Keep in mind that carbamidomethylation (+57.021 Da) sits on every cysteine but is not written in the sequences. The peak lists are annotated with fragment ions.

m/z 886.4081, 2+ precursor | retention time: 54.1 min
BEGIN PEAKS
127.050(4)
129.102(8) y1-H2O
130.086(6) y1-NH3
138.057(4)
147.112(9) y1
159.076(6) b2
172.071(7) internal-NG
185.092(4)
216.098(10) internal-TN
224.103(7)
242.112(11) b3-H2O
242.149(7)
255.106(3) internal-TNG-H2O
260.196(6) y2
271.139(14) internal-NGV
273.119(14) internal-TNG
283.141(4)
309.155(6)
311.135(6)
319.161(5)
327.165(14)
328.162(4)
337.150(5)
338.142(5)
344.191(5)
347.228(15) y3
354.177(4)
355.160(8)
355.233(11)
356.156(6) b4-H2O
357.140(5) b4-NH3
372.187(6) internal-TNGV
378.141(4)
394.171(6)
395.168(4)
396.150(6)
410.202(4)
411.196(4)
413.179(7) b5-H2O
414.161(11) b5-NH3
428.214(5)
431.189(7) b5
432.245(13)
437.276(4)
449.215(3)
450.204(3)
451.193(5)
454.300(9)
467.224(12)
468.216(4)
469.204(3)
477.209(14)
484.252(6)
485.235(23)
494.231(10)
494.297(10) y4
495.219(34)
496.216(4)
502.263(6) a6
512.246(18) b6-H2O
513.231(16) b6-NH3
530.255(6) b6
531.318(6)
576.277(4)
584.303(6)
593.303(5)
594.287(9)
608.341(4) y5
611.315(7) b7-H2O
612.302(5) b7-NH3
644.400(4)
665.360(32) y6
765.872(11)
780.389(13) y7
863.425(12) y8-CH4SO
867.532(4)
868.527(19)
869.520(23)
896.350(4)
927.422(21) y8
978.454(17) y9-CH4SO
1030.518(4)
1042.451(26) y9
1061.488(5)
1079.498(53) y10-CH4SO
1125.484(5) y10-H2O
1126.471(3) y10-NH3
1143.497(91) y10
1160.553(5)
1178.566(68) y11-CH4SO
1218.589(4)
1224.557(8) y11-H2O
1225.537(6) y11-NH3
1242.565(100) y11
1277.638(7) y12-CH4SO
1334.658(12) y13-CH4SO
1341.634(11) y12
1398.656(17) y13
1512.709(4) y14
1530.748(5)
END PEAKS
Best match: GTTNGVVTDM[Oxidation]DGNFSLK
Match confidence: high
Modifications: oxidation on M10; Molecular formula: C73H118N20O29S; Monoisotopic mass: 1770.8094 Da; Backbone bonds with an ion: 15 of 16; Source protein: TonB-dependent outer membrane receptor (PBR_2400, D8DUK7); Location: 35-51; Measured neutral mass: 1770.802 Da; Residues whose order the peaks leave open: G1-T2

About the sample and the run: Origin (species): Segatella baroniae B14. The sample: strain: B14; material: cells; medium: M2-B. Digested with trypsin. Fragmentation by HCD; spectra measured on Q Exactive HF.